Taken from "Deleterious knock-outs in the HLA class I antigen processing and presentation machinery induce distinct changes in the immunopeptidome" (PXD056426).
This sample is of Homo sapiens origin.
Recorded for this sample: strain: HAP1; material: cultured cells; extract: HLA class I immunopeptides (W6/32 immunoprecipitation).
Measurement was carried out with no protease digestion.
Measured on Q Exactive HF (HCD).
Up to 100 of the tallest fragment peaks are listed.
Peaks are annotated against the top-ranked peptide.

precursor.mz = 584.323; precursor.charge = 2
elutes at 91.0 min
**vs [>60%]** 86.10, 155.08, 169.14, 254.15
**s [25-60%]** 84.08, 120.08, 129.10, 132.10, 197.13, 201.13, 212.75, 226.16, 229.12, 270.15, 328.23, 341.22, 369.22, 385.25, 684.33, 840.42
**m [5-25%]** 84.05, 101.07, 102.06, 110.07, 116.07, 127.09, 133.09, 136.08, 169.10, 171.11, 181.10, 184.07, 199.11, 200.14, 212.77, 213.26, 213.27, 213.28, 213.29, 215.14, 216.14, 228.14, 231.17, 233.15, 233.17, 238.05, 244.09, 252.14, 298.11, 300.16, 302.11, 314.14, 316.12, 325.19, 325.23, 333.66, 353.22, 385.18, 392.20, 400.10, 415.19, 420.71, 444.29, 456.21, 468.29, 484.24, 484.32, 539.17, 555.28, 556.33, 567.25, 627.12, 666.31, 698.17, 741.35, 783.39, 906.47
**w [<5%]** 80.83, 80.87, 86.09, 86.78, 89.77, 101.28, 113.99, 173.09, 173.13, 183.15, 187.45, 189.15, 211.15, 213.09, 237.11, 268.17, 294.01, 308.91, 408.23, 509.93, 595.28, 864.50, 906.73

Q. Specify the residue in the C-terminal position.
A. That is leucine or isoleucine (L/I).

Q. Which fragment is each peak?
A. [(132.10, "y1 +L"), (231.17, "y2 +V"), (328.23, "y3 +P"), (385.25, "y4 +G"), (484.32, "y5 +V"), (229.12, "b2 +VE"), (300.16, "b3 +A"), (415.19, "b4 +D"), (684.33, "b7 +PTA"), (783.39, "b8 +V"), (840.42, "b9 +G"), (595.28, "b6-H2O"), (666.31, "b7-H2O"), (201.13, "a2"), (228.14, "int(AVG)"), (252.14, "int(PTA-H2O)"), (254.15, "int(VGP)"), (270.15, "int(PTA)"), (298.11, "int(EAD-H2O)"), (314.14, "int(DPT)"), (316.12, "int(EAD)"), (325.19, "int(AVGP)"), (353.22, "int(VGPV)"), (369.22, "int(PTAV)"), (385.18, "int(ADPT)"), (84.05, "Imm-E-H2O"), (86.10, "Imm-L/I"), (102.06, "Imm-E")]

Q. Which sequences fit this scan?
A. VEADPTAVGPVL (confidence 0.99)

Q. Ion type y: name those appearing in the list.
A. y1, y2, y3, y4 and y5.

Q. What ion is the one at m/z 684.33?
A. Peak m/z 684.33 -> b7: the first 7 residues (VEADPTA), charge 1+.